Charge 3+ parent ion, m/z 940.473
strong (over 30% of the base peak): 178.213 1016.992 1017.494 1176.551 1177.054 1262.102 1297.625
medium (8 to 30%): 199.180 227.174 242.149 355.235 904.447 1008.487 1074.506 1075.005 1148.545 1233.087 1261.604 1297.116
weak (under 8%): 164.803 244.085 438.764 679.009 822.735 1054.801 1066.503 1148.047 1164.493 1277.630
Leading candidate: ILAGLGFDPEMQNRPTQK[+114.0429]FSGGWR (prob. 0.90)
Mods: a diglycine remnant of ubiquitin on K18; Theoretical neutral mass: 2818.3973 Da; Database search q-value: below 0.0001; Protein match: ATP-binding cassette sub-family F member 1 (ABCF1, Q8NE71); Residues: 434-457; Residues the ladder does not order: P9-R14, P15-R24
Explained peaks: 199.180 (a2), 227.174 (b2), 242.149 (LAG internal), 355.235 (b4), 1008.487 (y16-NH3 2+), 1016.992 (y16 2+), 1017.494 (y16 2+ M+1), 1074.506 (y17 2+), 1075.005 (y17 2+ M+1), 1148.047 (y18 2+), 1176.551 (y19 2+), 1177.054 (y19 2+ M+1), 1233.087 (y20 2+), 1261.604 (y21 2+), 1262.102 (y21 2+ M+1), 1277.630 (y10), 1297.116 (y22 2+), 1297.625 (y22 2+ M+1)

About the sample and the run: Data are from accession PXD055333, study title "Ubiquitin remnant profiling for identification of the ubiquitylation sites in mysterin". Sample organism: Homo sapiens. Conditions of this sample: strain: HEK293T; material: cells; genotype: mysterin RZ finger mutant (H4509A) overexpression; extract: K-ε-GG ubiquitin remnant peptide enrichment. The proteins had been digested by trypsin. Note that the data were acquired on Orbitrap Fusion Lumos with HCD fragmentation.